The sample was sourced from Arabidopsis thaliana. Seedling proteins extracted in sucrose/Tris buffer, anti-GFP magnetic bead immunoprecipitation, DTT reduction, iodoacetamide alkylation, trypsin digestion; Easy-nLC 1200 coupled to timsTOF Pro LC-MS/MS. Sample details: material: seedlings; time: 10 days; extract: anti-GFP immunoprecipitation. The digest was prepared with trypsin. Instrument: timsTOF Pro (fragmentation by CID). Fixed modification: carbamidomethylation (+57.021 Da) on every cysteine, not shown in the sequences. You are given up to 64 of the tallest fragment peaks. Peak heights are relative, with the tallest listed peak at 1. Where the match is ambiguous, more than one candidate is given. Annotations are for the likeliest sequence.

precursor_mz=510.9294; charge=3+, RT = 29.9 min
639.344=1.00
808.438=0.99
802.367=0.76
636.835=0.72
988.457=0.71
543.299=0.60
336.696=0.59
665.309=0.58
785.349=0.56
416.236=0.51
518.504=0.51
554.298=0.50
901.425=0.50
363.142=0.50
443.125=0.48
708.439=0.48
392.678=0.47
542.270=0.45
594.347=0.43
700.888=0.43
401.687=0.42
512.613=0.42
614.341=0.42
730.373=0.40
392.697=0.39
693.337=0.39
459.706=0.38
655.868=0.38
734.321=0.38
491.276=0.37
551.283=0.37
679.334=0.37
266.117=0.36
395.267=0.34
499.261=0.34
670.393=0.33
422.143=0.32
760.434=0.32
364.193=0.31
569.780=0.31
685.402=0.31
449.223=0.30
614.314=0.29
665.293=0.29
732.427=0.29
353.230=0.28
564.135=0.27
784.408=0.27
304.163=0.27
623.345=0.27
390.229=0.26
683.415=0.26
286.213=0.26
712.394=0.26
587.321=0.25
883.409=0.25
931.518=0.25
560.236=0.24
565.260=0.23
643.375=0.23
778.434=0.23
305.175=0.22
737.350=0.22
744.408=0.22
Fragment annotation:
y2	304.163
y6-H2O^2+	392.678
y6^2+	401.687
y9-H2O^2+	542.270
y9^2+	551.283
b11^2+	614.314
y5	665.293
b7-NH3	712.394
y6	802.367
y7-H2O	883.409
y7	901.425
y8	988.457
Top candidate: MKGLLSVHTMEER
Assignment confidence: 90%
Molecular formula: C64H111N19O20S2
Mass error: -2.0 ppm
Bond coverage: 6 of 12
Stretches of unproven order: M1-L4, T9-E11, E12-R13